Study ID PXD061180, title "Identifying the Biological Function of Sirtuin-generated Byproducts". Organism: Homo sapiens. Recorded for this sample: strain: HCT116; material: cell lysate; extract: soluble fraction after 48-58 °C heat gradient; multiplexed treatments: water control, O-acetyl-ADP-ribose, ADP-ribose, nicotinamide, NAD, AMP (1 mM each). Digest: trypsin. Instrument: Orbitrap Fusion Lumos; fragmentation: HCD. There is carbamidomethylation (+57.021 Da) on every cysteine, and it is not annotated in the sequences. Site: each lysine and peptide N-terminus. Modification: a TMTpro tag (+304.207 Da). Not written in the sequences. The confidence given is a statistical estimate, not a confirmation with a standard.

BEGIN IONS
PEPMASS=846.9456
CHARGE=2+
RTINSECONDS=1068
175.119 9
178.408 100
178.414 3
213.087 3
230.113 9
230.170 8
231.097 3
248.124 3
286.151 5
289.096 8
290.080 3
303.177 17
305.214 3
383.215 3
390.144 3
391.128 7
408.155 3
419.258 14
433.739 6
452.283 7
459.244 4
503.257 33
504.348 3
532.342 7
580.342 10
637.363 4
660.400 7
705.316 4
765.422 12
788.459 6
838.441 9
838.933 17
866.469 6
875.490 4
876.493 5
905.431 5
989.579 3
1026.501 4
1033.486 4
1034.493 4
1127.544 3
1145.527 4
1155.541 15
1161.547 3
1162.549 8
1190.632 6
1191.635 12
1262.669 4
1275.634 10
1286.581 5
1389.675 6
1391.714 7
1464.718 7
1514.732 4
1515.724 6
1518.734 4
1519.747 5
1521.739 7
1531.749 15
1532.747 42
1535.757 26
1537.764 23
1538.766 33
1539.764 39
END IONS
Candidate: NLQQSISDAEQR - near certain
Formula: C63[13C]7H118N20[15N]2O26; Mass error: +0.2 ppm; Cleavages seen: 9 of 11; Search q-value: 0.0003; Source protein: Keratin, type II cytoskeletal 1 (KRT1, P04264); Position in protein: 421-432; Neutral mass: 1691.877 Da; Order not fixed by the main ion series: S7-D8, A9-E10
Marked peaks: 175.12 [y(1)+], 286.15 [y(2)-NH3+], 303.18 [y(2)+], 305.21 [cleaved tag], 419.26 [b(1)+], 503.26 [y(4)+], 504.35 [a(2)+], 532.34 [b(2)+], 660.40 [b(3)+], 705.32 [y(6)+], 788.46 [b(4)+], 875.49 [b(5)+], 876.49 [b(5)+ M+1], 905.43 [y(8)+], 1033.49 [y(9)+], 1034.49 [y(9)+ M+1], 1161.55 [y(10)+], 1190.63 [b(8)+]